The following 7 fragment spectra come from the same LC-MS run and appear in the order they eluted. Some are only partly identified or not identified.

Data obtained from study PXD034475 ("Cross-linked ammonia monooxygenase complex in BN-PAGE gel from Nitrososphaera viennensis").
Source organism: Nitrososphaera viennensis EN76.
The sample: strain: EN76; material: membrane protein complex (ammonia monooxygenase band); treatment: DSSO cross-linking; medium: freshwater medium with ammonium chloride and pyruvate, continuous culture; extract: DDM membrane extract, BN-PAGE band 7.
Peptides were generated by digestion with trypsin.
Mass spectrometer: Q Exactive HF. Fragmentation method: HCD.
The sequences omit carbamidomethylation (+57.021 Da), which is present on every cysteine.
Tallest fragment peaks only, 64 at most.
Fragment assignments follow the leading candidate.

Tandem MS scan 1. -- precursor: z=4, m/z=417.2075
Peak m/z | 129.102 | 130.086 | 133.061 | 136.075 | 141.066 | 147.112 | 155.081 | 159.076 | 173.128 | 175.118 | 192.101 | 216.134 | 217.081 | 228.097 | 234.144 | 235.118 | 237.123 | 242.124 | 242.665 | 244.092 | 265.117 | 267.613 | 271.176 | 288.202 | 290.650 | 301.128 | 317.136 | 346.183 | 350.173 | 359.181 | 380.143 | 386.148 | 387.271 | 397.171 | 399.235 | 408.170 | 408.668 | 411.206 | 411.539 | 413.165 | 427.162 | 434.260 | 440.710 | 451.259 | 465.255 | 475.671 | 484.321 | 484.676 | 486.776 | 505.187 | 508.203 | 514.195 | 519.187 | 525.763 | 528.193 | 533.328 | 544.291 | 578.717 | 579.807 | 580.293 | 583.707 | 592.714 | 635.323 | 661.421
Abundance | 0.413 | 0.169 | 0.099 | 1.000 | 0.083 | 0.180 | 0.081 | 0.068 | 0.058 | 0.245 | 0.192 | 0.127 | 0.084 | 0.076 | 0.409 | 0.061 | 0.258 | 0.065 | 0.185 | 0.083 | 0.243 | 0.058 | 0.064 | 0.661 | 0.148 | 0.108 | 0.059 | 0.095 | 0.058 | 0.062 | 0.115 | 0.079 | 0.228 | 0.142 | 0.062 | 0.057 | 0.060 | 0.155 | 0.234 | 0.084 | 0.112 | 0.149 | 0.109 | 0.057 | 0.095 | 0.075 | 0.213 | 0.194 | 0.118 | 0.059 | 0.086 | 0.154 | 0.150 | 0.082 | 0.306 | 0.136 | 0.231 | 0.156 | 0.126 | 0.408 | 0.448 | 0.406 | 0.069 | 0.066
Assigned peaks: y1 +K 147.11 | y2 +S 234.14 | y4 +TV 434.26 | y5 +V 533.33 | y6 +K 661.42 | y9(2+) +S[Dehydrated]GN 451.26 | y10(2+) +A 486.78 | y11(2+) +D 544.29 | y12(2+) +A 579.81 | b2 +YT 265.12 | b3 +D 380.14 | b4 +Q 508.20 | y1-H2O 129.10 | y1-NH3 130.09 | y2-H2O 216.13 | y13-NH3(2+) 635.32 | a2 237.12 | internal GNKV 399.24 | immonium Y 136.08
Peptide call: YTDQADAS[Dehydrated]GNKVTVSK (highly likely)
Theoretical neutral mass: 1664.8006 Da | Precursor error: +0.2 ppm | Bond coverage: 11 of 15 | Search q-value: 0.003

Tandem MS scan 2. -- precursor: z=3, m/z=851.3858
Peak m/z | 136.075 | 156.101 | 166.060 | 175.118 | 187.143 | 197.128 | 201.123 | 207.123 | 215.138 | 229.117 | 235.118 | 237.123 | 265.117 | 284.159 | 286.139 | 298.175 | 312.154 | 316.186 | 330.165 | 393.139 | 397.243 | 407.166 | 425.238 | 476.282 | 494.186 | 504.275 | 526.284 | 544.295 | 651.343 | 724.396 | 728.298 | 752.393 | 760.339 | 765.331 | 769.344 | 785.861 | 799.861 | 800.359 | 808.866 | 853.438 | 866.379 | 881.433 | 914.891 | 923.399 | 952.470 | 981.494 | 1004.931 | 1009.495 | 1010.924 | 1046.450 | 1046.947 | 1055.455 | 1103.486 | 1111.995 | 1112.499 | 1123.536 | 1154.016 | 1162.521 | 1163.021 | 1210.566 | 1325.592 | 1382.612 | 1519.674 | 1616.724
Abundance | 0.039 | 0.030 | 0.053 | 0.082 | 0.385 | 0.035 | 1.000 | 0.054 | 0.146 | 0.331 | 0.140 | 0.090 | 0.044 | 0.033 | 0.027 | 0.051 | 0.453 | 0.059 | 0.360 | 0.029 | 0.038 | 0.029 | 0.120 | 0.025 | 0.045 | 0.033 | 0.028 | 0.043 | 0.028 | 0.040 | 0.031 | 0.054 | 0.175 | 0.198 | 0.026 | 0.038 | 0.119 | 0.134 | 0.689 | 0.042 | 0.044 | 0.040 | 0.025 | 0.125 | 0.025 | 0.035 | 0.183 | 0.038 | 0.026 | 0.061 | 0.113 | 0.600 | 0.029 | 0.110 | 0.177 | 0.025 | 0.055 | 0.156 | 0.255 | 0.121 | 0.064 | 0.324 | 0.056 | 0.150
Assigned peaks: y1 +R 175.12 | y4 +TS[Formyl]I 504.28 | y5 +F 651.34 | y6 +T 752.39 | y7 +E 881.43 | y8 +A 952.47 | y9 +G 1009.50 | y10 +N 1123.54 | y11 +S 1210.57 | y12 +D 1325.59 | y13 +G 1382.61 | y14 +H 1519.67 | y14(2+) 760.34 | y15 +P 1616.72 | y15(2+) 808.87 | y16(2+) +D 866.38 | y17(2+) +N 923.40 | y18(2+) +Y 1004.93 | y19(2+) +T 1055.46 | y20(2+) +I 1112.00 | y21(2+) +T 1162.52 | b2 +DI 229.12 | b3 +T 330.17 | b5 +IT 544.30 | y15-H2O(2+) 799.86 | y15-NH3(2+) 800.36 | y17-NH3(2+) 914.89 | y19-H2O(2+) 1046.45 | y19-NH3(2+) 1046.95 | y20-NH3(2+) 1103.49 | y21-NH3(2+) 1154.02 | b3-H2O 312.15 | b4-H2O 425.24 | b5-H2O 526.28 | a2 201.12 | internal IT-CO 187.14 | internal IT-H2O 197.13 | internal PH-CO 207.12 | internal IT 215.14 | internal PH 235.12 | internal TY-CO 237.12 | internal TY 265.12 | internal TIT-H2O 298.18 | internal TIT 316.19 | internal YND 393.14 | internal DPHG 407.17 | internal TYND 494.19 | immonium Y 136.08 | y20(2+) 13C 1112.50 | y21(2+) 13C 1163.02
Peptide call: DITITYNDPHGDSNGAETFTS[Formyl]IR (about even); else DITITYNDPHGDSNGAETFT[Formyl]SIR (less likely)
These differ only in where the modification sits.

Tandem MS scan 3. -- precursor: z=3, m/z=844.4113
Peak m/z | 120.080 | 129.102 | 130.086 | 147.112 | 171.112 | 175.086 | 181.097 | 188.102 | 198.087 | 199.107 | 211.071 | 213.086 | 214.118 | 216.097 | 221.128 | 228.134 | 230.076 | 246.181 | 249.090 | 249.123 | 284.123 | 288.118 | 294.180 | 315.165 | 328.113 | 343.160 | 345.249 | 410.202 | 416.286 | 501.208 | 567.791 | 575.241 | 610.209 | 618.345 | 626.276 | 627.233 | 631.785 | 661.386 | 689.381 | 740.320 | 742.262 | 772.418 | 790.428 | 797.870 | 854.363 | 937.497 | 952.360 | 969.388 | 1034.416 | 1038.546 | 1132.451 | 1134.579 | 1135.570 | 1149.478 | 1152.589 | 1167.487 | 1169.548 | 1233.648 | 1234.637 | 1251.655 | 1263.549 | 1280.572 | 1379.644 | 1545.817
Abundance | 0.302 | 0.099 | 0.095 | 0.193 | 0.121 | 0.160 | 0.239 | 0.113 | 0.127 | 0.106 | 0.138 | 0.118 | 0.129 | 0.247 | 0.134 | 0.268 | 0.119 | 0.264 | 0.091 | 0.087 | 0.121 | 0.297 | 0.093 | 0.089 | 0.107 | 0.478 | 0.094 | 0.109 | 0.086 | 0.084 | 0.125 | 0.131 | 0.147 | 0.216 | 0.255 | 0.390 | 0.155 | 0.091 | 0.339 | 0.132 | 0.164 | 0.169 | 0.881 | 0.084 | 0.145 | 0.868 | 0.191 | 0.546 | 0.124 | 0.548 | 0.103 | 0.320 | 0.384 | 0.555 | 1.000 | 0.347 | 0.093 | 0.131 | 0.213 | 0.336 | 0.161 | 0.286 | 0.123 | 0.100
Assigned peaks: y1 +K 147.11 | y2 +V 246.18 | y3 +V 345.25 | y4 +A 416.29 | y6 +SS[Formyl] 618.35 | y7 +A 689.38 | y8 +T 790.43 | y9 +F 937.50 | y10 +T 1038.55 | y11 +N 1152.59 | y12 +V 1251.66 | b2 +IN 228.13 | b3 +D 343.16 | b6 +PDA 626.28 | b7 +N 740.32 | b8 +N 854.36 | b9 +D 969.39 | b11 +PT 1167.49 | b12 +L 1280.57 | b13 +V 1379.64 | y1-H2O 129.10 | y1-NH3 130.09 | y8-H2O 772.42 | y11-H2O 1134.58 | y11-NH3 1135.57 | y11-H2O(2+) 567.79 | y12-H2O 1233.65 | y12-NH3 1234.64 | y15-NH3 1545.82 | b9-NH3 952.36 | b11-H2O 1149.48 | b12-NH3 1263.55 | a3 315.17 | internal AV 171.11 | internal PT-H2O 181.10 | internal NT-CO 188.10 | internal NT-H2O 198.09 | internal PT 199.11 | internal DP 213.09 | internal VN 214.12 | internal NT 216.10 | internal TF-CO 221.13 | internal ND 230.08 | internal TF 249.12 | internal PDA 284.12 | internal DPD 328.11 | internal PDANND 627.23 | immonium F 120.08
Peptide call: INDPDANNDPTLVNTFTASS[Formyl]AVVK (about even); else INDPDANNDPTLVNTFTAS[Formyl]SAVVK (about even)
These differ only in where the modification sits.

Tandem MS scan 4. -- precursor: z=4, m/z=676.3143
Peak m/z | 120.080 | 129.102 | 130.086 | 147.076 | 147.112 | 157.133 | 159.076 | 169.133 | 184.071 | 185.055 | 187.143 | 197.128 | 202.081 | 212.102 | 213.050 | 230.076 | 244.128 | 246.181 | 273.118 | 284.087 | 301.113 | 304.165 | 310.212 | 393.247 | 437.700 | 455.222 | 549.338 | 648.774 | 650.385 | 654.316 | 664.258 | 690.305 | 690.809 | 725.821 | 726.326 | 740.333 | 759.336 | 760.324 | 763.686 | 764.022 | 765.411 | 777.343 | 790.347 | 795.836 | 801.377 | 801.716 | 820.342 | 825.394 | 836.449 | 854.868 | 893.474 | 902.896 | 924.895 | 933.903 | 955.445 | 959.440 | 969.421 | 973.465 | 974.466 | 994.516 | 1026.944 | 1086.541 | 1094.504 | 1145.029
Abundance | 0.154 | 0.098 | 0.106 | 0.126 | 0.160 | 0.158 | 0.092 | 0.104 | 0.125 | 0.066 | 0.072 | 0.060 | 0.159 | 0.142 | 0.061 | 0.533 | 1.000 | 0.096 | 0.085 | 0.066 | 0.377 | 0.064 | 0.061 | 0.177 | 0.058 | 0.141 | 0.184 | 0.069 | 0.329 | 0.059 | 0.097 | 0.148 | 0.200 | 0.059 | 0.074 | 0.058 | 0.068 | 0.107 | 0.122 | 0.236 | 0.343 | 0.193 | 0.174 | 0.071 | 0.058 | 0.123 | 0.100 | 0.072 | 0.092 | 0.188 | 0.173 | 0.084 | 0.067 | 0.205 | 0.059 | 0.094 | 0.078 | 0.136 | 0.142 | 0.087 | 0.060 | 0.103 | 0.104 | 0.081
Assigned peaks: y1 +K 147.11 | y2 +V 246.18 | y3 +F 393.25 | y3(2+) 197.13 | y5 +GV 549.34 | y6 +T 650.39 | y7 +D 765.41 | y8 +A 836.45 | y9 +G 893.47 | y10 +T 994.52 | y15(2+) 795.84 | y17(2+) +TI 902.90 | y18(2+) +L 959.44 | y22(2+) 1094.50 | y23(2+) +T 1145.03 | b2 +ND 230.08 | b3 +A 301.11 | y1-H2O 129.10 | y1-NH3 130.09 | b2-NH3 213.05 | b3-NH3 284.09 | a2 202.08 | a3 273.12 | internal TG 159.08 | internal GVF 304.17 | immonium F 120.08
Peptide call: NDAITGGGVLTINDAEETGADTGVFVK plus a calcium ion in place of two protons (+37.947 Da), site not determined (highly likely)

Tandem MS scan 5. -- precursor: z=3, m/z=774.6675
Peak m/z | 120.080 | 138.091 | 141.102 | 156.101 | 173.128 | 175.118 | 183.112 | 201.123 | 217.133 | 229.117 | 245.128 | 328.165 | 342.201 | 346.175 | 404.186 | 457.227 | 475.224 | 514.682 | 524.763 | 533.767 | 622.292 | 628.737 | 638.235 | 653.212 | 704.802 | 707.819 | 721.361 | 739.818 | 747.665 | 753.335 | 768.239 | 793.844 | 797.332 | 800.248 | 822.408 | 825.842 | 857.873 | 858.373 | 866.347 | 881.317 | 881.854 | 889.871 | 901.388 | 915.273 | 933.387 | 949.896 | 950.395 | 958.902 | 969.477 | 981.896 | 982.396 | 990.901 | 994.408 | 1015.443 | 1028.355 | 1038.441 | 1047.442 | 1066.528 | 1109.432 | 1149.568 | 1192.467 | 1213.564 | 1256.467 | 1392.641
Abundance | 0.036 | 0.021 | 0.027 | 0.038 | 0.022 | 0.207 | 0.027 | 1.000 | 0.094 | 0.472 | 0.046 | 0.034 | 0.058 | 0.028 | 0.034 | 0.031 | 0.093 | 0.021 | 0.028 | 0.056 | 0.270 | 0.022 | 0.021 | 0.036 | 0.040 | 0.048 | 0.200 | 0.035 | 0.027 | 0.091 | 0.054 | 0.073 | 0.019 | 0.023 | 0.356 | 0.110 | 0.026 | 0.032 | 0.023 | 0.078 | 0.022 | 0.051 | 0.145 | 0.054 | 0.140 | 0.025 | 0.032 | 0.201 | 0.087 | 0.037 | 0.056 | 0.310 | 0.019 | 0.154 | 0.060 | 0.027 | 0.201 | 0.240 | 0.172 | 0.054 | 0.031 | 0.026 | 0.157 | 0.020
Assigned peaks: y1 +R 175.12 | y3 +ND 404.19 | y4 +A 475.22 | y5 +F 622.29 | y6 +V 721.36 | y7 +T 822.41 | y8 +F 969.48 | y9 +P 1066.53 | y9(2+) 533.77 | y10 +M[Oxidation] 1213.56 | y14(2+) 797.33 | y15(2+) +G 825.84 | y16(2+) +Q 889.87 | y17(2+) +S 933.39 | y18(2+) +D 990.90 | y19(2+) +I 1047.44 | b2 +DI 229.12 | b3 +I 342.20 | b4 +D 457.23 | b8 866.35 | b10 +AG 994.41 | b11 +D 1109.43 | b12 +M[Oxidation] 1256.47 | y9-H2O(2+) 524.76 | y10-CH4SO 1149.57 | y13-CH4SO 1392.64 | y15-CH4SO(2+) 793.84 | y16-CH4SO(2+) 857.87 | y17-CH4SO(2+) 901.39 | y18-CH4SO(2+) 958.90 | y18-H2O(2+) 981.90 | y18-NH3(2+) 982.40 | y19-CH4SO(2+) 1015.44 | y19-H2O(2+) 1038.44 | b12-CH4SO 1192.47 | a2 201.12 | p-CH4SO(3+) 753.34 | internal PF-CO 217.13 | internal PF 245.13 | internal PFT-H2O 328.17 | internal PFT 346.18 | immonium F 120.08 | y16-CH4SO(2+) 13C 858.37
Peptide call: DIIDSQGDAGDM[Oxidation]PFTVFANDR, carrying a sodium ion in place of a proton (+21.982 Da) at an undetermined site (highly likely)

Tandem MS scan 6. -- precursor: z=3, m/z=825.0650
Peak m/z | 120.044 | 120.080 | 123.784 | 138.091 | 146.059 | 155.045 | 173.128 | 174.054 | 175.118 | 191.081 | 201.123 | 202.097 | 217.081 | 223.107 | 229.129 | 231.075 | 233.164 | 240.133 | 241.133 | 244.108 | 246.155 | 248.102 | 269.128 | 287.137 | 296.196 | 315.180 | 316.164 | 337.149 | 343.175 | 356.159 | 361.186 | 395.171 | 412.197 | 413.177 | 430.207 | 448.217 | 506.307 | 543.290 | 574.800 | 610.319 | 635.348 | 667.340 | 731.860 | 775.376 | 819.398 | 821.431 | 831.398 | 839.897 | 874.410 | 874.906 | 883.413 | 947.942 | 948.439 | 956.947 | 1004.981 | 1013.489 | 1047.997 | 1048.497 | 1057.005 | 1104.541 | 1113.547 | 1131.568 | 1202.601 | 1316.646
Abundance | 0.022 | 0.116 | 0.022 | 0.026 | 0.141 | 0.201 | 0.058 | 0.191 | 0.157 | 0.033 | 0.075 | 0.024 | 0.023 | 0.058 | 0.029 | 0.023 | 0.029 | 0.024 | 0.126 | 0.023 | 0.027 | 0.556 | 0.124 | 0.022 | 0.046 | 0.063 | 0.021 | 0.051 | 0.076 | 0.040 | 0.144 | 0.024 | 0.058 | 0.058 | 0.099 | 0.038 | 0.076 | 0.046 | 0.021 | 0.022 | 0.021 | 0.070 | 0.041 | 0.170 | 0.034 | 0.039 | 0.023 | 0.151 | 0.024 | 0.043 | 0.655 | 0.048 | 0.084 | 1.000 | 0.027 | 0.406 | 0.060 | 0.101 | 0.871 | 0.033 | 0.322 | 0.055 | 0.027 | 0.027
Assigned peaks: y1 +R 175.12 | y2 +A 246.16 | y4 +FL 506.31 | y5 +E 635.35 | y6 +W 821.43 | y9(2+) +GNR 574.80 | y10(2+) +A 610.32 | y11(2+) +N 667.34 | y12(2+) +E 731.86 | y13(2+) +S 775.38 | y14(2+) +E 839.90 | y15(2+) +S 883.41 | y16(2+) +F 956.95 | y17(2+) +L 1013.49 | y18(2+) +S 1057.01 | y19(2+) +L 1113.55 | b2 +GW[Trp->Kynurenin] 248.10 | b3 +L 361.19 | b4 +S 448.22 | y2-NH3 229.13 | y9-NH3 1131.57 | y10-NH3 1202.60 | y11-NH3 1316.65 | y15-H2O(2+) 874.41 | y15-NH3(2+) 874.91 | y16-H2O(2+) 947.94 | y16-NH3(2+) 948.44 | y17-NH3(2+) 1004.98 | y18-H2O(2+) 1048.00 | y18-NH3(2+) 1048.50 | y19-H2O(2+) 1104.54 | b3-H2O 343.18 | b4-H2O 430.21 | b5-H2O 543.29 | internal LS-CO 173.13 | internal LS 201.12 | internal SE 217.08 | immonium F 120.08
Peptide call: GW[Trp->Kynurenin]LSLFSESENAGNRWEFLAR (highly likely)
Theoretical neutral mass: 2472.1822 Da | Precursor error: -3.7 ppm | Bond coverage: 16 of 20 | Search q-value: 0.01

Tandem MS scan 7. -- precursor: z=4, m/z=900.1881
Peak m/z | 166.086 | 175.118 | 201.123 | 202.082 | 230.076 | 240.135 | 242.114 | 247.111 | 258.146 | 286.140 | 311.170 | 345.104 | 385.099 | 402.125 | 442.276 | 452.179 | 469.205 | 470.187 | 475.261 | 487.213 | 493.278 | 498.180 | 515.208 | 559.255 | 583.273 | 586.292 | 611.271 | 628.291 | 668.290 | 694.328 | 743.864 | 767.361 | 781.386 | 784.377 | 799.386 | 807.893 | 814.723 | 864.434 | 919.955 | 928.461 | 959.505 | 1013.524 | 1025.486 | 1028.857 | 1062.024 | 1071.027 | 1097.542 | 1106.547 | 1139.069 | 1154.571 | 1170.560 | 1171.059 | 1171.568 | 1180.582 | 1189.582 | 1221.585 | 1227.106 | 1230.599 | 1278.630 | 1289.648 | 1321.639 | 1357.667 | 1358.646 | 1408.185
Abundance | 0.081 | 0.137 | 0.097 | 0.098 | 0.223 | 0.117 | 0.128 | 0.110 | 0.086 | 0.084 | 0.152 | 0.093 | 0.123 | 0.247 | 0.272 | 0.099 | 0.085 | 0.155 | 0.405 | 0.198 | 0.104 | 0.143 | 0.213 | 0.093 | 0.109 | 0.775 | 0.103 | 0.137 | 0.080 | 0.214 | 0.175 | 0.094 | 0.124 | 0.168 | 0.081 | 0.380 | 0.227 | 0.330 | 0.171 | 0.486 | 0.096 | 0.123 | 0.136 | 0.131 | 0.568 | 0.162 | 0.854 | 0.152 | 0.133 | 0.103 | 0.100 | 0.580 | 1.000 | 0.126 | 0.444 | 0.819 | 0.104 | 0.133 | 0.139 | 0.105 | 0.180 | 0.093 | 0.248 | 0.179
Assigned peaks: y1 +R 175.12 | y4 +TAQ 475.26 | y8 959.51 | y10 +PD 1171.57 | y10(2+) 586.29 | y12(2+) +TD 694.33 | y13(2+) +V 743.86 | y14(2+) +Q 807.89 | y15(2+) +L 864.43 | y16(2+) +Q 928.46 | y18(2+) +GI 1013.52 | y19(2+) +N[Ammonia-loss] 1062.02 | y20(2+) +A 1097.54 | y21(2+) +M[Oxidation] 1171.06 | y22(2+) +T 1221.59 | y22(3+) 814.72 | y24(2+) +SI 1321.64 | b2 +ND 230.08 | b3 +D 345.10 | b4 +G 402.13 | b5 +L 515.21 | b6 +L 628.29 | b8 +GV 784.38 | y14-NH3(2+) 799.39 | y16-NH3(2+) 919.96 | y22-CH4SO(2+) 1189.58 | y24-CH4SO(2+) 1289.65 | b4-NH3 385.10 | b5-NH3 498.18 | b6-NH3 611.27 | b7-NH3 668.29 | b8-NH3 767.36 | b11-H2O 1025.49 | a2 202.08 | a5 487.21 | internal VT 201.12 | internal GVT-H2O 240.14 | internal GVT 258.15 | internal DGL 286.14
Peptide call: NDDGLLGVTASITM[Oxidation]AN[Ammonia-loss]GIQLQVTDPDRNVDTAQR (more likely than not)